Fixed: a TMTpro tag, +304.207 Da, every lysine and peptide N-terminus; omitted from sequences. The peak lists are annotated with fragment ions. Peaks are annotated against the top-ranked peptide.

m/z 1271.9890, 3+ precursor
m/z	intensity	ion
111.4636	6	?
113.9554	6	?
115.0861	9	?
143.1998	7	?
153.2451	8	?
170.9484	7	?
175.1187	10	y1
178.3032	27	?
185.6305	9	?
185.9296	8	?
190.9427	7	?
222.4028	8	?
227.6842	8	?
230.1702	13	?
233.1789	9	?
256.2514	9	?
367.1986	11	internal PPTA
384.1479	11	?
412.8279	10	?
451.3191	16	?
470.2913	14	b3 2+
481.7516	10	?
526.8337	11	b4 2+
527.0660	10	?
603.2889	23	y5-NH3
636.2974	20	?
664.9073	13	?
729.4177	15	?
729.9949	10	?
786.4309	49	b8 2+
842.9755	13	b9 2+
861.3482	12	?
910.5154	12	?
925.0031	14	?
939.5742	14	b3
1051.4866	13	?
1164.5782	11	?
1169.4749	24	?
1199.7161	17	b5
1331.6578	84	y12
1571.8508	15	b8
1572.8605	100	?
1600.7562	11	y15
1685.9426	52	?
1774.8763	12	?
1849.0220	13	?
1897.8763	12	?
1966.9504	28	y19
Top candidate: KSDLFQEDLYPPTAGPDPALTAEEW(diox)LGGR - doubtful

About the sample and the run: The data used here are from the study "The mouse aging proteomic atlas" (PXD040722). This sample is of Mus musculus origin. Sample conditions: strain: C57BL/6J; genotype: wild type; mixed in run: ages 6, 15, 24 and 30 months. Proteins were cut into peptides with trypsin. The mass spectrometer was Orbitrap Fusion Lumos.